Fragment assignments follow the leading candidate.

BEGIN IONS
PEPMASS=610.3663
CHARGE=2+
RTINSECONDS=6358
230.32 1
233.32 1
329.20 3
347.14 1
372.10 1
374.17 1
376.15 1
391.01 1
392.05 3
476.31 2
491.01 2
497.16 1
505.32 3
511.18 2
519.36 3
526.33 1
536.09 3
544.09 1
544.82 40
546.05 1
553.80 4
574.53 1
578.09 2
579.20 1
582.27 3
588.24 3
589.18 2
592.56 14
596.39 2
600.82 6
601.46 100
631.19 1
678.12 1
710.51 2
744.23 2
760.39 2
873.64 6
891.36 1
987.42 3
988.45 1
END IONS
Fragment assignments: 476.31 is b2+ +[TMT6plex]-VF, 760.39 is b5+ +IGN, 873.64 is b6+ +L, 987.42 is b7+ +N, 601.46 is precursor-H2O++, 988.45 is b7+ isotope
Candidates, best first:
#1 [TMT6plex]-VFIGNLNTL (high, 90%)
Modifications: a TMT 6/10/11-plex tag on the N-terminus; Molecular formula: C54[13C]4H95N12[15N]O15; Mass error: +0.4 ppm; Cleavages seen: 4 of 8; Measured neutral mass: 1218.718 Da; Cleavage: one end was not made by the enzyme; Residues the ladder does not order: V1-F2, I3-N5, T8-L9

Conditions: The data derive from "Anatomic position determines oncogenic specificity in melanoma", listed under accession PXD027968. The specimen is from Homo sapiens. Recorded for this sample: strain: WM3918; material: melanoma cells; genotype: CRKL overexpression; extract: anti-V5 immunoprecipitation; multiplexed groups: V5-tagged CRKL bait (6 replicates) and untagged CRKL control (5 replicates). Digestion of the proteins employed trypsin. MS instrument: Orbitrap Fusion Lumos | fragmentation: CID. Fragment masses are of low resolution, good to about 0.5 m/z.